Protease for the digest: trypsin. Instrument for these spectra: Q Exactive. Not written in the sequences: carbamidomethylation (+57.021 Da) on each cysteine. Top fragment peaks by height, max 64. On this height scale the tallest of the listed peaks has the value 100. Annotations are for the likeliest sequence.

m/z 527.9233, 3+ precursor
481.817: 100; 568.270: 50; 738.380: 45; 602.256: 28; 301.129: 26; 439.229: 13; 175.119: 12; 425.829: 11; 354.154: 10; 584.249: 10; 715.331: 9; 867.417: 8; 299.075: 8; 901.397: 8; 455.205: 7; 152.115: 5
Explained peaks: {"y1": 175.119, "y3": 439.229, "y4": 568.270, "y6": 738.380, "y7": 867.417, "b2": 301.129, "b5": 602.256, "b6": 715.331, "b8": 901.397, "b3-H2O": 354.154, "b4-H2O": 455.205, "b5-H2O": 584.249}
Suggested sequence: HYATELEGLETYR [0.99]
PTMs: none
Share of listed intensity explained: 65%
Backbone bonds with an ion: 8 of 12
Precursor neutral mass: 1580.748 Da